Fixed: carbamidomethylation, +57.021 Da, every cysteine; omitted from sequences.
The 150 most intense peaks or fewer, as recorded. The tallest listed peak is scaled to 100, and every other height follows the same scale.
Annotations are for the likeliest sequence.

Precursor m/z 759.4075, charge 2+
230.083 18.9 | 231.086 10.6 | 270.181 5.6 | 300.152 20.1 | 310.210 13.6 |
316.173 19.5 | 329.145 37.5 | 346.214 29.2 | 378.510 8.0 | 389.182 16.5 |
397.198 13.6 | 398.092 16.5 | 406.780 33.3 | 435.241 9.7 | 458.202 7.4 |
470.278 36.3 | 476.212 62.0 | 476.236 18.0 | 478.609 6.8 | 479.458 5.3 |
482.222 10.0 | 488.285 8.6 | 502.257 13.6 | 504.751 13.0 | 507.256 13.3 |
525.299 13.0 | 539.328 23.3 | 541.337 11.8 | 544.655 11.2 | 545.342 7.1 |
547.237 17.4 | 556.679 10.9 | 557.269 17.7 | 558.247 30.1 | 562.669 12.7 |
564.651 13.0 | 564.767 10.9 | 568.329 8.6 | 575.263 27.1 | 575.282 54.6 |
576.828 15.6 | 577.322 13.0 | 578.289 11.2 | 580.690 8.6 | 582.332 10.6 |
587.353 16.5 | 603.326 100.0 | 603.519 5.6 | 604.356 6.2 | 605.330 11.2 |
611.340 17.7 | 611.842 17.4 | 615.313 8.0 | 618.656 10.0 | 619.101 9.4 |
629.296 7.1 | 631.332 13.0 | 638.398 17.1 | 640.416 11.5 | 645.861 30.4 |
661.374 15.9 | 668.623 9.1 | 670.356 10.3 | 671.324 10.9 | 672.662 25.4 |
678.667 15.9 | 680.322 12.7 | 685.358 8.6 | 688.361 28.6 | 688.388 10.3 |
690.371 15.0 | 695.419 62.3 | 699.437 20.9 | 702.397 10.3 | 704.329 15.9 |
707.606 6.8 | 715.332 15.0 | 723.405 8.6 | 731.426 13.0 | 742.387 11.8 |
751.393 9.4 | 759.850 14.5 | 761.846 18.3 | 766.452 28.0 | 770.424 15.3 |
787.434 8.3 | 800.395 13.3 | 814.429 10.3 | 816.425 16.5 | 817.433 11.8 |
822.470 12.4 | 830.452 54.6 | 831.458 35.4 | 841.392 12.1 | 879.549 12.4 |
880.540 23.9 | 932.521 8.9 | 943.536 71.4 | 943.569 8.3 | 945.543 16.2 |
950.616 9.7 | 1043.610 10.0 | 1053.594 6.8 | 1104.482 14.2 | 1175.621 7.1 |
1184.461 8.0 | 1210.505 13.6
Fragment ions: y5 603.33 | y6 +V 702.40 | y8 +AG 830.45 | y9 +L 943.54 | b3 +DNV 329.15 | b4 +F 476.21 | b5 +V 575.28 | b6 +L 688.36 | b8 +AG 816.43 | y6-NH3 685.36 | b4-H2O 458.20 | b5-H2O 557.27 | b5-NH3 558.25 | b6-H2O 670.36 | b7-NH3 742.39 | int(VFV) 346.21 | b8+i 817.43 | y8+i 831.46
Best hit: DNVFVLAGVPSIMR 0.70; or DNVFVLAGVPAIM[+15.9949]R 0.15
Precursor neutral mass: 1516.800 Da

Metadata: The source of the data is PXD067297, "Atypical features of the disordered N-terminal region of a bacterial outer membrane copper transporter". Sample from Caulobacter vibrioides NA1000. The sample: strain: NA1000; medium: PYE. Peptides were generated by digestion with trypsin. Spectra from timsTOF Pro.